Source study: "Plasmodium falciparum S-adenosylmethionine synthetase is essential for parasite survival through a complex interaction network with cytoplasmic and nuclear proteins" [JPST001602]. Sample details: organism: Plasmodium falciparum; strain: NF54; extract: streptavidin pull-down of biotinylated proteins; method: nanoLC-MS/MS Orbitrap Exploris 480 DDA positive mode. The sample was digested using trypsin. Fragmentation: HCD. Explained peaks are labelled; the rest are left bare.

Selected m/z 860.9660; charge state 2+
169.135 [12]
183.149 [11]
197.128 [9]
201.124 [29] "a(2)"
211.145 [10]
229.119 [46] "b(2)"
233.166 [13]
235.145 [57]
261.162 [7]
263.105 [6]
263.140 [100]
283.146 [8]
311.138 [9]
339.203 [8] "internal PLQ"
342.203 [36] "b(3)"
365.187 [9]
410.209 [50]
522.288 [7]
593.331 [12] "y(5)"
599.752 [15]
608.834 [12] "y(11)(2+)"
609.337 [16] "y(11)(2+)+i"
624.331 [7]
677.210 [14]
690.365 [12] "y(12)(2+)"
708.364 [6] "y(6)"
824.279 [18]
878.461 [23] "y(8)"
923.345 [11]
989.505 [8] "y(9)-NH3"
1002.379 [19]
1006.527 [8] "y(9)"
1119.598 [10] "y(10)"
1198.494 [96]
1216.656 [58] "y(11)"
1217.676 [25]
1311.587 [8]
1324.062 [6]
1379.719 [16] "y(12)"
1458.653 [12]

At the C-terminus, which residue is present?
Lysine, written K.

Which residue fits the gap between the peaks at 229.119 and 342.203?
The difference is 113.084, which corresponds to leucine or isoleucine (L/I), residue mass 113.084.

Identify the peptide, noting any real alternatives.
#1 DLIYPLQGIDGEFIK (confidence 99%)